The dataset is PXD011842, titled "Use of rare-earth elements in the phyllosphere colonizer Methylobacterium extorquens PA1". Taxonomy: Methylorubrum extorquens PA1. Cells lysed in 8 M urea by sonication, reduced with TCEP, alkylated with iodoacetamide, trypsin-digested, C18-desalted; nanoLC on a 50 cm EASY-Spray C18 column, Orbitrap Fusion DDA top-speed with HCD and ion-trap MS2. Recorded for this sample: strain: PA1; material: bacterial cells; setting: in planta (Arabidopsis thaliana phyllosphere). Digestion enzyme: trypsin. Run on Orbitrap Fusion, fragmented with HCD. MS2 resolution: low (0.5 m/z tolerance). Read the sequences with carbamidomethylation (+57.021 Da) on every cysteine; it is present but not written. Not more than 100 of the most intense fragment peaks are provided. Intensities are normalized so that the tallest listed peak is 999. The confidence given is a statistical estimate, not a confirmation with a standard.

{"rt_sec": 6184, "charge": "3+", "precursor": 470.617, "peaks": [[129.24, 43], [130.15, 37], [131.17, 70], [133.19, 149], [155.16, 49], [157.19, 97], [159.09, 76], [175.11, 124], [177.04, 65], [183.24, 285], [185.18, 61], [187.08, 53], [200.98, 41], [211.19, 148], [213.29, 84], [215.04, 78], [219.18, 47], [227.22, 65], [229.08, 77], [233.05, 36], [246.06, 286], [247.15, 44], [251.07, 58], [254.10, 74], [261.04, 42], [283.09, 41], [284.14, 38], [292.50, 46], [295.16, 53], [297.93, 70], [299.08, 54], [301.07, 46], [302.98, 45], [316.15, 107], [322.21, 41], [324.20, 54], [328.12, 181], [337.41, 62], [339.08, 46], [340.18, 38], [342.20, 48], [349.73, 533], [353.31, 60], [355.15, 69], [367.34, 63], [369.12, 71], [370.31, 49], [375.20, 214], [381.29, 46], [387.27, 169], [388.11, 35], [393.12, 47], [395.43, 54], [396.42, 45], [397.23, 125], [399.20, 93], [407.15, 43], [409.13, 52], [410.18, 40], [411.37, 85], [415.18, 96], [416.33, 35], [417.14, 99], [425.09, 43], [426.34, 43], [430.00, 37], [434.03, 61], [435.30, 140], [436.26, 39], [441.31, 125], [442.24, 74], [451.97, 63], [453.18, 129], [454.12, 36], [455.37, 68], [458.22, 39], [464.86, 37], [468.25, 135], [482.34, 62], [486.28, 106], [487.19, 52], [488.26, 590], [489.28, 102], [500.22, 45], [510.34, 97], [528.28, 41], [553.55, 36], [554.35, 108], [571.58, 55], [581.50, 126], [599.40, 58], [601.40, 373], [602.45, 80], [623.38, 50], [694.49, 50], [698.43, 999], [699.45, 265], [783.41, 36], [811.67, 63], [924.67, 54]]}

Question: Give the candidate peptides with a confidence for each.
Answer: ASLDVLLPLLEAR [firm, 99%]

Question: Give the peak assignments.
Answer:
ion	m/z
y1	175.11
y2	246.06
y3	375.20
y4	488.26
y5	601.40
y6	698.43
y6(2+)	349.73
y8	924.67
b2	159.09
b4	387.27
b5	486.28
b6	599.40
y1-H2O	157.19
b5-H2O	468.25
b4 iso1	388.11
y4 iso1	489.28
y5 iso1	602.45
y6 iso1	699.45

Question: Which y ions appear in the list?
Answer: y1, y2, y3, y4, y5, y6 and y8.

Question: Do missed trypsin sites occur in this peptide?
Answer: Zero.

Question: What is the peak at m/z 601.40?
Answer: m/z 601.40 is y5: the last 5 residues (LLEAR), charge 1+.

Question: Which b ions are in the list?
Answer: b2, b4, b5 and b6.